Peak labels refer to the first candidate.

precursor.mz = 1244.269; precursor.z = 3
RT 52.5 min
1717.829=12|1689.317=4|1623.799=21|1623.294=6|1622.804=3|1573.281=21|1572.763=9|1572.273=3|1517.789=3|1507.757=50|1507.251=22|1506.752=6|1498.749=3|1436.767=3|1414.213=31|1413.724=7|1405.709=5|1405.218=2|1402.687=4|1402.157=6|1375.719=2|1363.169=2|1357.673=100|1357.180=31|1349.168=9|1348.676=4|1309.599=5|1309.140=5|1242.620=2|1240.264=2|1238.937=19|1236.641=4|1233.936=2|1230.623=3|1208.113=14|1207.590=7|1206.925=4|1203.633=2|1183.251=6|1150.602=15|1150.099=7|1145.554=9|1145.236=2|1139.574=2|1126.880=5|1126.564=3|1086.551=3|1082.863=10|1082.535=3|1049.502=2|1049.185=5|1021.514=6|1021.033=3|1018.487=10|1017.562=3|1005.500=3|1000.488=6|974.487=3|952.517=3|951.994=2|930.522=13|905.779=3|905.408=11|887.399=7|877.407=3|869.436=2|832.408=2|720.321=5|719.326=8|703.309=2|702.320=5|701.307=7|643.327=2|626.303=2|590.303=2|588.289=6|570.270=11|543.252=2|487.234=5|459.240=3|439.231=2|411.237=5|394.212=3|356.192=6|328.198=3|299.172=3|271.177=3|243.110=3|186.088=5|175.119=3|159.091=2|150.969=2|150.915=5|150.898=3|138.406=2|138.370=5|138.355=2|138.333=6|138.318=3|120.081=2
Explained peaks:
* 159.091 = Imm-W
* 175.119 = y1
* 186.088 = b3
* 271.177 = a4
* 299.172 = b4
* 328.198 = a5
* 356.192 = b5
* 459.240 = a6
* 487.234 = b6
* 570.270 = b7-18
* 588.289 = b7
* 590.303 = y6
* 701.307 = b8-18
* 719.326 = b8
* 877.407 = a9
* 887.399 = b9-18
* 905.408 = b9
* 930.522 = y9
* 951.994 = y17^2
* 1000.488 = b10-18
* 1018.487 = b10
* 1150.099 = y20^2
* 1150.602 = y20^2 M+1
* 1207.590 = y21^2
* 1348.676 = y24-17^2
* 1349.168 = y24-17^2 M+1
* 1357.180 = y24^2
* 1405.218 = y25-17^2
* 1405.709 = y25-17^2 M+1
* 1413.724 = y25^2
* 1506.752 = y26^2
* 1572.273 = y27^2
* 1572.763 = y27^2 M+1
* 1622.804 = y28^2
* 1623.294 = y28^2 M+1
* 1623.799 = y28^2 M+2
Best match: GGALGMTMWLPSDDKMHQLRSEMLDQLVVAMGGR, 90%
PTMs: none | Molecular formula: C158H260N46O48S5 | Share of listed intensity explained: 35% | Source protein: ATP-dependent zinc metalloprotease FtsH (ftsH, B2UMY1) | Position in protein: 581-614 | Observed mass: 3729.785 Da | Stretches of unproven order: G1-A3, P11-D13, K15-H17, Q18-D25, Q26-V28, V29-G33

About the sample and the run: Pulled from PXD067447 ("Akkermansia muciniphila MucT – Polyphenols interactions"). Species sampled: Akkermansia muciniphila ATCC BAA-835. Recorded for this sample: strain: MucT (ATCC BAA-835); material: cells; medium: basal medium; treatment: vehicle control; time: 21 h. The enzyme used for digestion was trypsin. The instrument was Orbitrap Exploris 480, and the fragmentation method was HCD.